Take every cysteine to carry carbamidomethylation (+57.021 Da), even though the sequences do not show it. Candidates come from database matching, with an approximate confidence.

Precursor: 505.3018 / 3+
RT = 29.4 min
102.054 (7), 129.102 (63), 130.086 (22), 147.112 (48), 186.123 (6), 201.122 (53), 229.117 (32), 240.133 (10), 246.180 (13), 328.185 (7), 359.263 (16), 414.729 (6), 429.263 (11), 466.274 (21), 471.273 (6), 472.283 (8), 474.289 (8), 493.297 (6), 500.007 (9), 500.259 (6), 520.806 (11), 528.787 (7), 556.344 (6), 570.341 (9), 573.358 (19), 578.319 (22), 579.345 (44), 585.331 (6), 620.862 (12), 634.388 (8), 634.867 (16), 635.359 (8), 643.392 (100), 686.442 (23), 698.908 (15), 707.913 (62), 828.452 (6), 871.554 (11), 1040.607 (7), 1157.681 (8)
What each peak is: 147.11 -> y1 | 246.18 -> y2 | 359.26 -> y3 | 474.29 -> y4 | 573.36 -> y5 | 686.44 -> y6 | 871.55 -> y8 | 1157.68 -> y11 | 579.35 -> y11 2+ | 643.39 -> y12 2+ | 429.26 -> y12 3+ | 707.91 -> y13 2+ | 229.12 -> b2 | 828.45 -> b8 | 414.73 -> b8 2+ | 471.27 -> b9 2+ | 1040.61 -> b10 | 520.81 -> b10 2+ | 578.32 -> b11 2+ | 634.87 -> b12 2+ | 129.10 -> y1-H2O | 130.09 -> y1-NH3 | 570.34 -> y11-H2O 2+ | 634.39 -> y12-H2O 2+ | 698.91 -> y13-H2O 2+ | 201.12 -> a2 | 186.12 -> internal KG | 328.19 -> internal IVD | 102.05 -> imm(E)
Shortlist:
* VEKGTQGKIVDLVK - 99%
Theoretical neutral mass: 1512.8875 Da | Protein: Alpha-1-antitrypsin (SERPINA1, P01009) | Location: 185-198

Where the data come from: The sample was taken from Homo sapiens. Fragmented by HCD.